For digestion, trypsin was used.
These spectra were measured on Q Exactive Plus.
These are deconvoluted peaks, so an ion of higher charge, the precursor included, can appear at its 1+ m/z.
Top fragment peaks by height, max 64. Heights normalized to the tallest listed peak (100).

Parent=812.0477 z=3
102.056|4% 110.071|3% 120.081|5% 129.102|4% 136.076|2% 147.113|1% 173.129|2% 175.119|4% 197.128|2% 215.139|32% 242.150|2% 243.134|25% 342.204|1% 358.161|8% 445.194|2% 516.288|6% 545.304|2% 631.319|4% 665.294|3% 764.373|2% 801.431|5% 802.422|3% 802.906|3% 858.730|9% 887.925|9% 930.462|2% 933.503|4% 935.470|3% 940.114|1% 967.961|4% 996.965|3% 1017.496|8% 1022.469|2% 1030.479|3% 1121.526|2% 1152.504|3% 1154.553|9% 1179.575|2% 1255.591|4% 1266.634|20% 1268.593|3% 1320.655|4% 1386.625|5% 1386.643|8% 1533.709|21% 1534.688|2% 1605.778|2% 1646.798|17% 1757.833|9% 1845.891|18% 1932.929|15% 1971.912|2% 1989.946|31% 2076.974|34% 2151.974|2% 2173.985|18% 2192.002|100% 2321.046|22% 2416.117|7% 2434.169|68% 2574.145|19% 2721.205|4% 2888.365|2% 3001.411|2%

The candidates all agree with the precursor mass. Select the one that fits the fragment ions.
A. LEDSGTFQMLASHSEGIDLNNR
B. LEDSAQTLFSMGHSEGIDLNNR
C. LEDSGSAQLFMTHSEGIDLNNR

C.

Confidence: firm, 99%
Marked peaks:
  175.12 y1 +R
  516.29 y4 +LNN
  631.32 y5 +D
  930.46 y8 +EGI
  1017.50 y9 +S
  1154.55 y10 +H
  1255.59 y11 +T
  1386.64 y12 +M
  1533.71 y13 +F
  1646.80 y14 +L
  887.93 y15^2 +Q
  1845.89 y16 +A
  1932.93 y17 +S
  1989.95 y18 +G
  2076.97 y19 +S
  2192.00 y20 +D
  2321.05 y21 +E
  243.13 b2 +LE
  358.16 b3 +D
  445.19 b4 +S
  1757.83 y15-NH3
  2173.99 y20-H2O
  1152.50 y21-NH3^2
  1030.48 b10-H2O
  215.14 a2
  242.15 internal QL
  342.20 internal IDL
  102.06 Imm-E
  110.07 Imm-H
  120.08 Imm-F